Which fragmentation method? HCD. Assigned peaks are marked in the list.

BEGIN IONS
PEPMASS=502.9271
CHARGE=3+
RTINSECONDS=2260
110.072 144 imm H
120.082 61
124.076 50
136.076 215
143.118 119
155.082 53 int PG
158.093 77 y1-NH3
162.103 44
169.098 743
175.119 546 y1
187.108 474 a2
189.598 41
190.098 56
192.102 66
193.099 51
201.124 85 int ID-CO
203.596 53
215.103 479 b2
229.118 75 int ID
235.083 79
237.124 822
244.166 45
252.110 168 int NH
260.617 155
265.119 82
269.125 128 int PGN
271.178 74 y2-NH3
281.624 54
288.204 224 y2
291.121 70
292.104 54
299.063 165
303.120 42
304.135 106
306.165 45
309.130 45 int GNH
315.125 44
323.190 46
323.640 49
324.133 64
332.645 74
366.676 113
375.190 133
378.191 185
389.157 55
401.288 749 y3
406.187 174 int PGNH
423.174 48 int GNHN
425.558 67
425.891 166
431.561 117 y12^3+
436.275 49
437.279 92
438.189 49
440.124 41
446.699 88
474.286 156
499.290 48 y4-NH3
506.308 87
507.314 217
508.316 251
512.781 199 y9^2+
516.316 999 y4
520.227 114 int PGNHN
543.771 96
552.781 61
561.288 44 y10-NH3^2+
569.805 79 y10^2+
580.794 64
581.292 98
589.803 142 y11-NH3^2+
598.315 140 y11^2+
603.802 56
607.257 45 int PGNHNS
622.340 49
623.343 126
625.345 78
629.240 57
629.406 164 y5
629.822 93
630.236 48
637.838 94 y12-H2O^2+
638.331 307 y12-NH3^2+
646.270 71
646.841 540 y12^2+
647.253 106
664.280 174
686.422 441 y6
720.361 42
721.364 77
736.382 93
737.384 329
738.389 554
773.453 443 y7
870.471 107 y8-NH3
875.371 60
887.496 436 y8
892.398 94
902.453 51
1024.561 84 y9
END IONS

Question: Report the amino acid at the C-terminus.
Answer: Residue: arginine (R).

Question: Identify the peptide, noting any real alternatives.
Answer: VDPGNHNSGIDLLR
Assignment confidence: near certain, 99%